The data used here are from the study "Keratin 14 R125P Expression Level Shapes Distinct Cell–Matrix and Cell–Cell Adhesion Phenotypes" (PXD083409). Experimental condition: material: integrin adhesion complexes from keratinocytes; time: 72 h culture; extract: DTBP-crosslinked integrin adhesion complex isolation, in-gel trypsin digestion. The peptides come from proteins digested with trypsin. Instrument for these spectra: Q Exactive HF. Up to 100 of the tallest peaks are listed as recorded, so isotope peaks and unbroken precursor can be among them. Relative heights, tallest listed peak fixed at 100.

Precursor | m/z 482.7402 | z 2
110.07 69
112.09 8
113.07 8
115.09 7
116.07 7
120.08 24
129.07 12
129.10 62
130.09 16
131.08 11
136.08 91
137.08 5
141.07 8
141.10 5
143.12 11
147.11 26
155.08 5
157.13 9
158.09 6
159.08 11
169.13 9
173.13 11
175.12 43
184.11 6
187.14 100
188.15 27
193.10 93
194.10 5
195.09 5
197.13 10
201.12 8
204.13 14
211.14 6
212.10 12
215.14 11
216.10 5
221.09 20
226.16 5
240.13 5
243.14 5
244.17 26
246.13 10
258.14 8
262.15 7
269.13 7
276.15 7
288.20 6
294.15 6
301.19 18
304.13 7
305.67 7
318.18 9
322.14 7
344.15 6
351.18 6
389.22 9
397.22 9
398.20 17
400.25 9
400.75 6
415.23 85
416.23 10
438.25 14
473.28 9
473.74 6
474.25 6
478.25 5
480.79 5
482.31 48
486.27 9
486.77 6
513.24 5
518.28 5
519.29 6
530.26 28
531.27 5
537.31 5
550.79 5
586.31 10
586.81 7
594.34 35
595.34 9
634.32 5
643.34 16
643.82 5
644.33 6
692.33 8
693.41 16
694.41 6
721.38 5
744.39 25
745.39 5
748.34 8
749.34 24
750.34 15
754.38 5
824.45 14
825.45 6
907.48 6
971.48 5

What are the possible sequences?
1. GYTLDPNGK: high

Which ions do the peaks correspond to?
ion	m/z
y1-H2O	129.10
y1-NH3	130.09
imm. Y	136.08
imm. Y+i	137.08
y1	147.11
a2	193.10
a2+i	194.10
y2	204.13
b2	221.09
int(PNG)	269.13
b3-H2O	304.13
y3	318.18
b3	322.14
y4-NH3	398.20
y4	415.23
y4+i	416.23
precursor-H2O(2+)	473.74
precursor-H2O(2+)+i	474.25
y5-NH3	513.24
y5	530.26
y6	643.34
y7	744.39
y7+i	745.39

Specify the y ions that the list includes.
y1, y2, y3, y4, y5, y6 and y7.

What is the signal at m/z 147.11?
m/z 147.11 corresponds to y1, i.e. the last residue (K), charge 1+.